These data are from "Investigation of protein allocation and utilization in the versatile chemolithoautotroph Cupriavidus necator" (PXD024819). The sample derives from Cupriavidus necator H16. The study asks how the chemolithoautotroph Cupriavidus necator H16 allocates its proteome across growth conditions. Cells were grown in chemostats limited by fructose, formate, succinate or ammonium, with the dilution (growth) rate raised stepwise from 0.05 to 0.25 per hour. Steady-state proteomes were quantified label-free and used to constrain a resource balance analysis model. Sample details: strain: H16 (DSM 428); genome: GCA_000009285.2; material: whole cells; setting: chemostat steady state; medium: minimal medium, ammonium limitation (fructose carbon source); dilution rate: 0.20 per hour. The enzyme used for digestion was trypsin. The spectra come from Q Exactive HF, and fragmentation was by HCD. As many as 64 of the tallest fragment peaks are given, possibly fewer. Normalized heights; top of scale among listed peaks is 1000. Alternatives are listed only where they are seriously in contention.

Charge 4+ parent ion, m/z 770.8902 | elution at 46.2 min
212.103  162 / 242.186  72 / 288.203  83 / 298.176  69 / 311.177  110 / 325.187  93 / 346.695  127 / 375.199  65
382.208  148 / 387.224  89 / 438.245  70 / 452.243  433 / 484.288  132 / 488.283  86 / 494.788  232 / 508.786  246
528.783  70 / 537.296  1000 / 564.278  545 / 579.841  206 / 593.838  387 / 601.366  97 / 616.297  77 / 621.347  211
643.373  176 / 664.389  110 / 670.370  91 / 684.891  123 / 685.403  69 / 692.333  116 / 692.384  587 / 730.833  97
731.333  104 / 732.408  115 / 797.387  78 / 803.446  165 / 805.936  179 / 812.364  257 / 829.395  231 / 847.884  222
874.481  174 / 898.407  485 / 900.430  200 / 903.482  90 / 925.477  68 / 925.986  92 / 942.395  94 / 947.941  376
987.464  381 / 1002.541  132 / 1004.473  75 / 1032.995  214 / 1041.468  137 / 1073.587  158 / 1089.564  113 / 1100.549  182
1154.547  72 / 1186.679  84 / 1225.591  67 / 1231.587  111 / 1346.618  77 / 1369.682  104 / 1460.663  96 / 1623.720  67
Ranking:
- LRVDHAPNLGIVTAYNDMLSAHQPYER (prob. 0.99)
Chemical formula: C135H210N40O41S | Precursor error: +0.6 ppm | Intensity explained: 76% | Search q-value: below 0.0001 | Protein: Phosphogluconate dehydratase (edd1, Q0KCF2) | Protein positions: 64-90 | Taxon: Cupriavidus necator | Residues the ladder does not order: L1-D4, P7-N8, P24-R27
Peak annotations: 212.10 -> internal PN; 311.18 -> b5^2; 325.19 -> internal PNL; 346.70 -> b6^2; 382.21 -> internal PNLG; 452.24 -> b8^2; 484.29 -> b4; 508.79 -> b9^2; 528.78 -> b10-NH3^2; 537.30 -> b10^2; 564.28 -> y4; 593.84 -> b11^2; 616.30 -> y10^2; 621.35 -> b5; 643.37 -> b12^2; 664.39 -> a6; 684.89 -> b13-H2O^2; 692.33 -> y5; 692.38 -> b6; 730.83 -> y12^2; 731.33 -> y12^2 M+1; 812.36 -> y13^2; 829.40 -> y6; 847.88 -> y14^2; 898.41 -> y15^2; 900.43 -> y7; 903.48 -> b8; 925.48 -> b17^2; 925.99 -> b17^2 M+1; 947.94 -> y16^2; 987.46 -> y8; 1033.00 -> y18^2; 1073.59 -> b10; 1100.55 -> y9; 1186.68 -> b11; 1231.59 -> y10; 1346.62 -> y11; 1460.66 -> y12; 1623.72 -> y13